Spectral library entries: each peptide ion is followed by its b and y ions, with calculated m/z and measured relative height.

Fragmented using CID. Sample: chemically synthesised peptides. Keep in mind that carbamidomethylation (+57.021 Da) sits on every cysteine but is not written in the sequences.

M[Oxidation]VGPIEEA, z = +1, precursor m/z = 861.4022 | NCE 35
304.133 | 1 [b3]; 348.140 | 3 [y3]; 514.269 | 39 [b5]; 558.277 | 32 [y5]; 615.298 | 100 [y6];
643.312 | 36 [b6]; 714.367 | 2 [y7]; 772.355 | 69 [b7]

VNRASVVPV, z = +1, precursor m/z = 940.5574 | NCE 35
370.220 | 4 [b3]; 441.257 | 2 [b4]; 500.308 | 2 [y5]; 528.289 | 4 [b5]; 627.357 | 14 [b6];
726.426 | 41 [b7]; 727.446 | 7 [y7]; 823.478 | 28 [b8]; 841.489 | 100 [y8]

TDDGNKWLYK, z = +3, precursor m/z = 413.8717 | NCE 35
147.113 | 7 [y1]; 212.134 | 3 [y3 2+]; 217.082 | 19 [b2]; 305.173 | 4 [y4 2+]; 310.176 | 7 [y2];
316.138 | 4 [b6 2+]; 332.109 | 4 [b3]; 369.221 | 3 [y5 2+]; 389.130 | 1 [b4]; 409.177 | 3 [b7 2+];
423.260 | 10 [y3]; 426.242 | 1 [y6 2+]; 454.753 | 25 [y7 2+]; 503.173 | 4 [b5]; 512.267 | 100 [y8 2+];
547.251 | 7 [b9 2+]; 569.780 | 53 [y9 2+]; 609.340 | 8 [y4]; 631.268 | 3 [b6]